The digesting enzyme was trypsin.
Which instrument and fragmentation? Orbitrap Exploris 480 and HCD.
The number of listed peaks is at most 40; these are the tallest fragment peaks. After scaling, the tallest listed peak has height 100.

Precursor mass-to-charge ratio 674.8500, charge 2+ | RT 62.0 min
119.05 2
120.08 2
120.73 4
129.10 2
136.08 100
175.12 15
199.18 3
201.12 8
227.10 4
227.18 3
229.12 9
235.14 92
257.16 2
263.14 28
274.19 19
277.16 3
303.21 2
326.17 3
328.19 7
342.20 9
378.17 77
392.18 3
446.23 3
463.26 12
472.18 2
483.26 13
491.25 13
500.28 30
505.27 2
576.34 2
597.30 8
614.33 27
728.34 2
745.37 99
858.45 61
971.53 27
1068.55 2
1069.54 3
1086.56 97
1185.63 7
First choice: YVDLIMNPEVR
Assignment confidence: 99%
Alternative assignments: nothing close
Modified residues: none
Formula: C60H97N15O18S
Calculated mass: 1347.6857 Da
Error: -0.2 ppm
Bond coverage: 9 of 10
Measured neutral mass: 1347.685 Da
Residues the ladder does not order: P8-E9
Labelled peaks: 136.08 [Y immonium], 745.37 [y6], 1086.56 [y9], 235.14 [a2], 378.17 [b3], 858.45 [y7], 500.28 [y4], 263.14 [b2], 971.53 [y8], 614.33 [y5], 274.19 [y2], 175.12 [y1], 491.25 [b4], 483.26 [y4-17], 463.26 [a4], 229.12 [int. DL], 342.20 [int. DLI], 201.12 [int. DL-28], 597.30 [y5-17], 328.19 [int. VDL], 1185.63 [y10], 227.10 [int. PE], 326.17 [int. PEV], 199.18 [int. LI-28], 1069.54 [y9-17], 227.18 [int. LI], 472.18 [int. MNPE], 257.16 [y2-17], 728.34 [y6-17], 1068.55 [y9-18]